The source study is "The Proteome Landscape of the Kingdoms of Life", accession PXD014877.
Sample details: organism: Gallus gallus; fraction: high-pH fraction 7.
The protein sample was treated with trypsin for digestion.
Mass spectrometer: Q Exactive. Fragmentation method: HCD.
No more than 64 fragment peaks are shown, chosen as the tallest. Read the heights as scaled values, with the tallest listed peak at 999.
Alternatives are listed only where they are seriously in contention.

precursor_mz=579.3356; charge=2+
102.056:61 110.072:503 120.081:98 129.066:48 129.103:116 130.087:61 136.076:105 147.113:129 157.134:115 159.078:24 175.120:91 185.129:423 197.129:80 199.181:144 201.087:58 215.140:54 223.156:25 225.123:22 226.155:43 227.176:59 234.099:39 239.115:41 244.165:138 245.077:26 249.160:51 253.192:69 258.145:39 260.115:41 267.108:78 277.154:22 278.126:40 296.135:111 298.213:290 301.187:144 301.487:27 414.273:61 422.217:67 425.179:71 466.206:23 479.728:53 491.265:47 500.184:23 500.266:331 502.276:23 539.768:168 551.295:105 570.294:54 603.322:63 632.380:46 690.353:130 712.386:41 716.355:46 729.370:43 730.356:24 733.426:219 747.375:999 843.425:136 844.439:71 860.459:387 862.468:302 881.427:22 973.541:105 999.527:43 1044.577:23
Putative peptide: LALIGSTQQAR 0.99
Chemical formula: C49H88N16O16 | Mass error: +0.2 ppm | Explained intensity: 44% | Protein: Protein kinase C (PRKCQ, A0A8V0XNK8) | Location: 292-302 | Protein's organism: Gallus gallus
Peak annotations: 157.134 [a2], 175.120 [y1], 185.129 [b2], 199.181 [int(LI-CO)], 227.176 [int(LI)], 258.145 [int(IGS)], 298.213 [b3], 422.217 [y8-NH3²⁺], 502.276 [y4], 603.322 [y5], 690.353 [y6], 729.370 [y7-H2O], 730.356 [y7-NH3], 747.375 [y7], 843.425 [y8-NH3], 860.459 [y8], 973.541 [y9], 1044.577 [y10]